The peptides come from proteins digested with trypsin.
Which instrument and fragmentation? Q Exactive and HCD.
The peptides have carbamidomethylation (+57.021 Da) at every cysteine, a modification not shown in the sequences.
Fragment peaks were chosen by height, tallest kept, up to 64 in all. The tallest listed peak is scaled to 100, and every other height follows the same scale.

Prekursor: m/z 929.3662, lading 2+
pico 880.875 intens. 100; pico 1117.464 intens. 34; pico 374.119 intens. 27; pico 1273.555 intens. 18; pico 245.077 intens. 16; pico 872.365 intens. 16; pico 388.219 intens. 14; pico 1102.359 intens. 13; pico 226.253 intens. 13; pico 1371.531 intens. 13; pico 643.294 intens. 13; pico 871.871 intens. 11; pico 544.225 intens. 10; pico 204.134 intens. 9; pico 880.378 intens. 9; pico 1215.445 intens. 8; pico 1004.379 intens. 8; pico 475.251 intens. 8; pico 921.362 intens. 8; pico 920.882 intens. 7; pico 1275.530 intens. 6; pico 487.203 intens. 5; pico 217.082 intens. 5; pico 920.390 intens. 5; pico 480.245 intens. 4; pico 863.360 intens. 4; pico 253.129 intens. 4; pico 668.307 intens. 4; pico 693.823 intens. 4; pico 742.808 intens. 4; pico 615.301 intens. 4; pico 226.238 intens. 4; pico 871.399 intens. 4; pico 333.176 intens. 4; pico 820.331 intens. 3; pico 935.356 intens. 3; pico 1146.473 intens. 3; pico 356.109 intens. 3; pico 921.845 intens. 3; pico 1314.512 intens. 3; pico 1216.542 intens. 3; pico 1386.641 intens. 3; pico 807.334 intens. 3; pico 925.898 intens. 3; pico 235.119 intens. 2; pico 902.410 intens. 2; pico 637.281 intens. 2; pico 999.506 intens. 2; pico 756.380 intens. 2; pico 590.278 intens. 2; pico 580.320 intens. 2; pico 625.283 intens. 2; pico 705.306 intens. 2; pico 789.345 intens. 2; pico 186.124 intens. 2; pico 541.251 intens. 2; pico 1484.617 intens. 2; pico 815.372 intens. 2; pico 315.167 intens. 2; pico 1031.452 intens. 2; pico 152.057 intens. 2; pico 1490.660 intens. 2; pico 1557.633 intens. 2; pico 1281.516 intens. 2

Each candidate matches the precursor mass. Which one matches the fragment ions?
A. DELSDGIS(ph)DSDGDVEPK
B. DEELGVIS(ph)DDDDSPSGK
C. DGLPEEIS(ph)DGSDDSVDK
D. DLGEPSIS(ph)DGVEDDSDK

(B)

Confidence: firm
Assignments: 186.124 -> y2-H2O, 204.134 -> y2, 217.082 -> a2, 245.077 -> b2, 356.109 -> b3-H2O, 374.119 -> b3, 388.219 -> y4, 475.251 -> y5, 487.203 -> b4, 544.225 -> b5, 590.278 -> y6, 615.301 -> a6, 625.283 -> b6-H2O, 637.281 -> y13-H3PO4 2+, 643.294 -> b6, 693.823 -> y14-H3PO4 2+, 705.306 -> y7, 742.808 -> y14 2+, 756.380 -> b7, 807.334 -> y15 2+, 820.331 -> y8, 880.378 -> precursor-H3PO4 2+, 935.356 -> y9, 1004.379 -> y10-H3PO4, 1102.359 -> y10, 1117.464 -> y11-H3PO4, 1215.445 -> y11, 1216.542 -> y12-H3PO4, 1273.555 -> y13-H3PO4, 1314.512 -> y12, 1371.531 -> y13, 1386.641 -> y14-H3PO4, 1484.617 -> y14